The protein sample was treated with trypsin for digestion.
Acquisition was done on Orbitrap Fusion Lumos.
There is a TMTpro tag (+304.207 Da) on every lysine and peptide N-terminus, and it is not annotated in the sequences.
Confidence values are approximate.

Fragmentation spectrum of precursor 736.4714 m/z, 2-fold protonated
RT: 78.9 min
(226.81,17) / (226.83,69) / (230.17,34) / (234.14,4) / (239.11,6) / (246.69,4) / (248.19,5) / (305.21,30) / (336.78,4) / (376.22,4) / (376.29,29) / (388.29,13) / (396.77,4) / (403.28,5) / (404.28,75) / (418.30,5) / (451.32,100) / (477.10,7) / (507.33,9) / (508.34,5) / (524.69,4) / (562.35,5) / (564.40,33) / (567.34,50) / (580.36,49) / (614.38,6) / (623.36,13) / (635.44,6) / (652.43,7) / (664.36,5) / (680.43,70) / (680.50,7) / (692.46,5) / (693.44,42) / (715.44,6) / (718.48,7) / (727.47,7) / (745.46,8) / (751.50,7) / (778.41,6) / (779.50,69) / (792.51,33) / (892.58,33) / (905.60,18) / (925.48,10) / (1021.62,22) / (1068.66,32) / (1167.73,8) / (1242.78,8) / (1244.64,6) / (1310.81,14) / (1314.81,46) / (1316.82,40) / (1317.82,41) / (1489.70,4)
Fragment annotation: 451.32 [y1 +K]; 580.36 [y2 +E]; 693.44 [y3 +I]; 792.51 [y4 +V]; 905.60 [y5 +L]; 1068.66 [y6 +Y]; 404.28 [b1 +V]; 567.34 [b2 +Y]; 680.43 [b3 +L]; 779.50 [b4 +V]; 892.58 [b5 +I]; 1021.62 [b6 +E]; 562.35 [y2-H2O]; 376.29 [a1]; 652.43 [a3]; 751.50 [a4]; 727.47 [p-H2O++]; 376.22 [internal-YLV]; 305.21 [tag ion]
Rank 1: VYLVIEK, very strong
Modifications: only the fixed ones | Chemical formula: C58[13C]14H120N10[15N]4O17 | Theoretical neutral mass: 1470.9307 Da | Error: -1.7 ppm | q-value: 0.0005 | Measured neutral mass: 1470.928 Da | Order not fixed by the main ion series: none